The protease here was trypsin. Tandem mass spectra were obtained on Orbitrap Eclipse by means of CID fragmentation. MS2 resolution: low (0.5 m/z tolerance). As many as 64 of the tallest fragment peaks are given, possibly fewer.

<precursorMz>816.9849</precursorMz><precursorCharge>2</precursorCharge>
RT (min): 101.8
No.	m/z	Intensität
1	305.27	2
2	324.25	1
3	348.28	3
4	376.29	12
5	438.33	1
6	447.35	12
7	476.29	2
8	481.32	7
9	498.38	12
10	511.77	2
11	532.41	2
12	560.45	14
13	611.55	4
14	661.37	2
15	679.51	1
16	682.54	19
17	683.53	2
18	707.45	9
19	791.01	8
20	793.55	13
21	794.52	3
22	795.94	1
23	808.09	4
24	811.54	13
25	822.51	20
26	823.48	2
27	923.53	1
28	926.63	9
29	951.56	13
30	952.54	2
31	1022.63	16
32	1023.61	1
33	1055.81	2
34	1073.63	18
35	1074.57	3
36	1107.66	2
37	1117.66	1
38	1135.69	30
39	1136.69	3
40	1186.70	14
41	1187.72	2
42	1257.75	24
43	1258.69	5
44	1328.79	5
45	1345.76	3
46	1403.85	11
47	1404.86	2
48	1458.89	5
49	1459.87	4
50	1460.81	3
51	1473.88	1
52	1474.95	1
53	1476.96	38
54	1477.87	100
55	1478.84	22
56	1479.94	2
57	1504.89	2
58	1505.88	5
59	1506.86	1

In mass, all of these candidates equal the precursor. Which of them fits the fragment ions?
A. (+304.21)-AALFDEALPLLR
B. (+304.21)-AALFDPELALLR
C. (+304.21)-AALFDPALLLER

A ((+304.21)-AALFDEALPLLR). Tally of matched b and y ions: 18 for A, 12 for B and 11 for C.

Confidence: 99%
Annotated peaks:
- a1, 348.28
- b1, 376.29
- b2, 447.35
- y4-NH3, 481.32
- y4, 498.38
- a3, 532.41
- b3, 560.45
- y5, 611.55
- y6, 682.54
- y6 M+1, 683.53
- b4, 707.45
- y7-H2O, 793.55
- prec-H2O++, 808.09
- y7, 811.54
- b5, 822.51
- b5 M+1, 823.48
- y8, 926.63
- b6, 951.56
- b6 M+1, 952.54
- b7, 1022.63
- b7 M+1, 1023.61
- y9, 1073.63
- y9 M+1, 1074.57
- b8-H2O, 1117.66
- b8, 1135.69
- b8 M+1, 1136.69
- y10, 1186.70
- y10 M+1, 1187.72
- y11, 1257.75
- y11 M+1, 1258.69
- b10-NH3, 1328.79
- b10, 1345.76
- b11, 1458.89
- b11 M+1, 1459.87